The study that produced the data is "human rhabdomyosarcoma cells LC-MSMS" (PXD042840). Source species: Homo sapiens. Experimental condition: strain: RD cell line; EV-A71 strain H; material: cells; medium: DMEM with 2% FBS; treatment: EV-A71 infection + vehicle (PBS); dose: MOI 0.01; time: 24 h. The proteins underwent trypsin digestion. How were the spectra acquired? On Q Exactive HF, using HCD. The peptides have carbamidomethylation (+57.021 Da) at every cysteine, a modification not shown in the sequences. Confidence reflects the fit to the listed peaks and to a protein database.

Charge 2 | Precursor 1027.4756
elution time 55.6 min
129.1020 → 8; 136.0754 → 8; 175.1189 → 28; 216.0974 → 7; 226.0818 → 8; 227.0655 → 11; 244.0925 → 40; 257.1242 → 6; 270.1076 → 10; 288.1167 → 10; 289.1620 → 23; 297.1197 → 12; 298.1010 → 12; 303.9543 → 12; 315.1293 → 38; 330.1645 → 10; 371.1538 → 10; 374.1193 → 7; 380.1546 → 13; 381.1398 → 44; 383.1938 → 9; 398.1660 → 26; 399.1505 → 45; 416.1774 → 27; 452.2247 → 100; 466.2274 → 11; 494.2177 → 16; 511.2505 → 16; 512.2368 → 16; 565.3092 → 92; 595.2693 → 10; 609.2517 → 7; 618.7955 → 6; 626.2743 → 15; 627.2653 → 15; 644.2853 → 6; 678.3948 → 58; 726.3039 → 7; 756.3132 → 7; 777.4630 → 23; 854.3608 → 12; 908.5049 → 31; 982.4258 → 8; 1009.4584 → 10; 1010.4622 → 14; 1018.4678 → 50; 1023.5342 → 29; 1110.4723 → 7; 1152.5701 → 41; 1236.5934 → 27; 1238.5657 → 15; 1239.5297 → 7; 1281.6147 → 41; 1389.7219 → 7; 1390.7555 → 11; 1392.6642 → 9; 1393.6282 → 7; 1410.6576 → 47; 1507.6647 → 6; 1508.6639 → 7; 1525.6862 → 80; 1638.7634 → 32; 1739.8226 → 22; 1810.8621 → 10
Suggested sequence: QDATLDEEEDMVIIYNR, probability 0.99
Modifications: none
Intensity explained: 79%
Bonds covered: 15 of 16
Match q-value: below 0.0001
Source protein: Heparan sulfate 2-O-sulfotransferase 1 (HS2ST1, Q7LGA3)
Residues: 64-80
Matched peaks:
| m/z | ion |
|---|---|
| 175.12 | y1+ |
| 289.16 | y2+ |
| 452.22 | y3+ |
| 565.31 | y4+ |
| 678.39 | y5+ |
| 777.46 | y6+ |
| 908.50 | y7+ |
| 1023.53 | y8+ |
| 1152.57 | y9+ |
| 1281.61 | y10+ |
| 1410.66 | y11+ |
| 1525.69 | y12+ |
| 1638.76 | y13+ |
| 1739.82 | y14+ |
| 1810.86 | y15+ |
| 244.09 | b2+ |
| 315.13 | b3+ |
| 416.18 | b4+ |
| 644.29 | b6+ |
| 1393.63 | y11-NH3+ |
| 1507.66 | y12-H2O+ |
| 1508.66 | y12-NH3+ |
| 226.08 | b2-H2O+ |
| 227.07 | b2-NH3+ |
| 297.12 | b3-H2O+ |
| 298.10 | b3-NH3+ |
| 398.17 | b4-H2O+ |
| 399.15 | b4-NH3+ |
| 511.25 | b5-H2O+ |
| 512.24 | b5-NH3+ |
| 626.27 | b6-H2O+ |
| 627.27 | b6-NH3+ |
| 216.10 | a2+ |
| 1018.47 | parent-H2O++ |
| 270.11 | int. DAT-H2O |
| 288.12 | int. DAT |
| 330.16 | int. TLD |
| 374.12 | int. DEE |
| 136.08 | immonium Y |